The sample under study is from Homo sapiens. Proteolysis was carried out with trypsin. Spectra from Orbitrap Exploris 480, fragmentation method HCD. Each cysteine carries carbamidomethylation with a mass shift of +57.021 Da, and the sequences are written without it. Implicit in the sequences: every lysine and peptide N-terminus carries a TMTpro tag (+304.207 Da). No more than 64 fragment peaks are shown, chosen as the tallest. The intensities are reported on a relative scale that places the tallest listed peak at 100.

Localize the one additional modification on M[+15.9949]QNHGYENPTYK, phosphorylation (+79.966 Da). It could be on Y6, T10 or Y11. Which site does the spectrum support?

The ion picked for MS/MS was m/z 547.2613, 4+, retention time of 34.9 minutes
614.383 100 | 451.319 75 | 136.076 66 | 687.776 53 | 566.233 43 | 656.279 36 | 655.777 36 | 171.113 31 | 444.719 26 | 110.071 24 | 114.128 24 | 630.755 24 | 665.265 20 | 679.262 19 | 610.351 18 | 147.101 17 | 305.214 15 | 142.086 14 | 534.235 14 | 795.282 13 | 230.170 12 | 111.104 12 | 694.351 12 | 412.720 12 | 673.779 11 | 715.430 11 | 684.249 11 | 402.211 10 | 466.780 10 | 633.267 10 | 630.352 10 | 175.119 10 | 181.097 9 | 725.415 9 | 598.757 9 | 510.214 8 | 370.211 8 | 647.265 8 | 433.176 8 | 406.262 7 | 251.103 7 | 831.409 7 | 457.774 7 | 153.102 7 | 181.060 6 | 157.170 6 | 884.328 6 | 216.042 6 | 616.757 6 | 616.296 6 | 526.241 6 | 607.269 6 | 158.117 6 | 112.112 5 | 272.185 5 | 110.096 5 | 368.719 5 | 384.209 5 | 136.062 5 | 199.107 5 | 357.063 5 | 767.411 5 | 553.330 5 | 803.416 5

The modification is assigned to Y6: M[+15.9949]QNHGY[+79.9663]ENPTYK. A fit to b6(2+) at 566.233, b7(2+) at 630.755 and b8(2+) at 687.776 is obtained with Y6 and not with T10. Fits Y6, not Y11: b6(2+) at 566.233, y2 at 614.383 and b8(2+) at 687.776.

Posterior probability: 99%
Annotated peaks: {"110.07": "imm(H)", "136.08": "imm(Y)", "171.11": "internal-PT-CO", "181.10": "internal-PT-H2O", "199.11": "internal-PT", "216.04": "imm(Y(ph))", "305.21": "whole tag", "444.72": "b5(2+)", "451.32": "y1", "566.23": "b6(2+)", "614.38": "y2", "630.35": "b3-CH4SO", "630.76": "b7(2+)", "679.26": "b8-NH3(2+)", "687.78": "b8(2+)", "694.35": "b3", "715.43": "y3", "767.41": "b4-CH4SO", "803.42": "a4", "831.41": "b4"}